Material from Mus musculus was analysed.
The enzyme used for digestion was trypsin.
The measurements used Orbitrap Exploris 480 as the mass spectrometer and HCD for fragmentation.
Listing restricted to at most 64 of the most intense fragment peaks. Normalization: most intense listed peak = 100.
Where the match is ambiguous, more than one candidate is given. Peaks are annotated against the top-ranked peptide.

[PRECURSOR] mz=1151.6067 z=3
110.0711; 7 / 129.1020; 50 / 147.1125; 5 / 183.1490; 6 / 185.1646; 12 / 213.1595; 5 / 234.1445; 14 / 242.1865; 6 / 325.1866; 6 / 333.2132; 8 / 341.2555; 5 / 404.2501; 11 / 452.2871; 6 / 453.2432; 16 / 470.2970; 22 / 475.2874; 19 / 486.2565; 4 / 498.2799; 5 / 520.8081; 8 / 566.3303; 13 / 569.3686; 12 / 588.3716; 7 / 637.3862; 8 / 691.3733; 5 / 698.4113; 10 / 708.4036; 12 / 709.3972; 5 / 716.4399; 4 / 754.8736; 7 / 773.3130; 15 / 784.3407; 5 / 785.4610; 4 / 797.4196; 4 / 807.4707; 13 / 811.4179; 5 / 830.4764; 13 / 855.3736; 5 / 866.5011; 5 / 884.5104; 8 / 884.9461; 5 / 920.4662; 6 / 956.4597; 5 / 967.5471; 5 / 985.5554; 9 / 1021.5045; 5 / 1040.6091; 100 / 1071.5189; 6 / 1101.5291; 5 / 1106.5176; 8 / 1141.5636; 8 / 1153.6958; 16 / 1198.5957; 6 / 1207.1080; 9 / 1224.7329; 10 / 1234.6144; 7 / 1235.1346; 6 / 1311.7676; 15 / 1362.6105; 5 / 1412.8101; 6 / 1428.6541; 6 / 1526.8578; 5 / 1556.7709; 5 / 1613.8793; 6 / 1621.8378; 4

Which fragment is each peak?
ion	m/z
y1	147.11
y2	234.14
y3	333.21
y4	404.25
y5	475.29
y6	588.37
y7	716.44
y8	830.48
y10	1040.61
y10²⁺	520.81
y11	1153.70
y12	1224.73
y13	1311.77
y14	1412.81
y15	1526.86
y16	1613.88
y29²⁺	1556.77
b2	213.16
b3	341.26
b4	470.30
b5	569.37
b6	698.41
b8	884.51
b9	985.56
b13²⁺	754.87
b14	1621.84
b14²⁺	811.42
b15²⁺	884.95
b16²⁺	920.47
b19²⁺	1071.52
b22²⁺	1207.11
y1-H2O	129.10
b4-H2O	452.29
b8-H2O	866.50
b9-H2O	967.55
b20-NH3²⁺	1106.52
b21-H2O²⁺	1141.56
b22-NH3²⁺	1198.60
a2	185.16
internal LK	242.19
internal PIN	325.19
internal PINQ	453.24
internal KEVE	486.26
internal PINQI	566.33
internal PEHC[Carbamidomethyl]IF	784.34
immonium H	110.07

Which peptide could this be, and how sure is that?
1. VLKEVESVTPEHC[Carbamidomethyl]IFASNTSALPINQIAAVSK (confident, 99%)